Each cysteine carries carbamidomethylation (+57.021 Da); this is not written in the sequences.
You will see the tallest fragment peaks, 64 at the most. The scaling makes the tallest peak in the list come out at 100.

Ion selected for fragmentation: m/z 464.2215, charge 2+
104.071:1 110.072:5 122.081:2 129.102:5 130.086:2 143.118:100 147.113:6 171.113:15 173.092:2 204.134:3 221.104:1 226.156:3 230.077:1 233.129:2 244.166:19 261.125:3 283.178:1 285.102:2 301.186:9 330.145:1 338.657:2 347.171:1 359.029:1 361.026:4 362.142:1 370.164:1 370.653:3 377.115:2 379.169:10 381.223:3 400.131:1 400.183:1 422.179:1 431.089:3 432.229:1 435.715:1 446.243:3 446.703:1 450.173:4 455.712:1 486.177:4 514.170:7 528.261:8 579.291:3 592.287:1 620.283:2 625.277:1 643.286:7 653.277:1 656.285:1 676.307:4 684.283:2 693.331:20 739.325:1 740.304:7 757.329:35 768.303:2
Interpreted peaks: a_2 at 143.118; y_6 at 757.329; y_6-CH4SO at 693.331; y_2 at 244.166; b_2 at 171.113; y_6++ at 379.169; y_4 at 528.261; y_5 at 643.286; y_6-NH3 at 740.304; internal NDM[Oxidation]H at 514.170; y_1 at 147.113; y_1-H2O at 129.102; imm(H) at 110.072; y_6-NH3++ at 370.653; y_5-CH4SO at 579.291; y_3 at 381.223; y_2-H2O at 226.156; b_6 at 684.283; b_6-CH4SO at 620.283; internal NDM[Oxidation] at 377.115; y_1-NH3 at 130.086; internal M[Oxidation]H at 285.102; a_6 at 656.285; y_6-CH4SO++ at 347.171; internal ND at 230.077; y_7++ at 435.715; y_6-H2O at 739.325; internal DM[Oxidation]H at 400.131; y_5-H2O at 625.277; b_4 at 400.183; y_6-H2O++ at 370.164; prec-NH3++ at 455.712
Proposed peptides:
#1 GINDM[Oxidation]HPK - high, 99%
Modifications: oxidation on M5
Mass error: +0.5 ppm
Matched intensity: 82%
Backbone bonds with an ion: 7 of 7
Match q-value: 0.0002
Protein match: Ribosomal protein L30 ferredoxin-like fold domain-containing protein (AXG93_4492s1460, A0A176W789)
Precursor neutral mass: 926.428 Da
Order not fixed by the main ion series: none

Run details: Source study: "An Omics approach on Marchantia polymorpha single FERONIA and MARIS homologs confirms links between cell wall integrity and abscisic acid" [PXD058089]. Sample: Marchantia polymorpha. Recorded for this sample: run type: fraction series; material: thallus with rhizoids; pooled conditions: Tak-1, Tak-2, Mpfer-1, Mpmri-1; extract: strong cation exchange fractionation; fraction: SCX fraction 6. Digested with trypsin. Which instrument and fragmentation? Q Exactive Plus and HCD.